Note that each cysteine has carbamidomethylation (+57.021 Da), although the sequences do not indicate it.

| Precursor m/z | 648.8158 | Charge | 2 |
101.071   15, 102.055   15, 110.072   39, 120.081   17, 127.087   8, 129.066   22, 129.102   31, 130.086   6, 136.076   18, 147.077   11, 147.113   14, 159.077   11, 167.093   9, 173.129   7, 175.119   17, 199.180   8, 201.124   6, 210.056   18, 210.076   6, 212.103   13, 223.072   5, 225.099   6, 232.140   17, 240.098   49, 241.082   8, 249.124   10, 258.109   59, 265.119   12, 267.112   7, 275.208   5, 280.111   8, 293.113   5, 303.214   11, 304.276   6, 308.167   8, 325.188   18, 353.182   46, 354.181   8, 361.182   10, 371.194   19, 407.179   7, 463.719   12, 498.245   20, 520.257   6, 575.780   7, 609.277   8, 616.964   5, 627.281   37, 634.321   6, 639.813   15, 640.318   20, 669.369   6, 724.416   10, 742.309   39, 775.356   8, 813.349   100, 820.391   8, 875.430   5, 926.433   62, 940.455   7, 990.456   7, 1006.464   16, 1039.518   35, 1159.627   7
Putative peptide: EQLLADEHEGR (99%)
Mods: none
Elemental formula: C53H85N17O21
Precursor error: +5.0 ppm
Explained intensity: 62%
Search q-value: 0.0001
Protein's organism: Toxoplasma gondii
Annotated peaks: 175.119: y1 +R, 232.140: y2 +G, 361.182: y3 +E, 498.245: y4 +H, 627.281: y5 +E, 742.309: y6 +D, 813.349: y7 +A, 407.179: y7^2, 926.433: y8 +L, 463.719: y8^2, 1039.518: y9 +L, 520.257: y9^2, 258.109: b2 +EQ, 371.194: b3 +L, 609.277: y5-H2O, 575.780: y10-NH3^2, 240.098: b2-H2O, 241.082: b2-NH3, 353.182: b3-H2O, 102.055: a1, 639.813: p-H2O^2, 101.071: imm. Q, 110.072: imm. H, 640.318: p-H2O^2 13C

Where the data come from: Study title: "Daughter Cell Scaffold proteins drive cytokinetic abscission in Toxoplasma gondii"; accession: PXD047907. The specimen is from Toxoplasma gondii GT1. Tachyzoite lysates immunoprecipitated with anti-HA (Protein A beads); inputs urea/trypsin digested, IPs digested with iST kit (Trypsin/LysC); nanoLC C18 90 min gradient on Q Exactive HF, DDA top20 HCD. Conditions of this sample: material: tachyzoites. The proteins underwent trypsin digestion.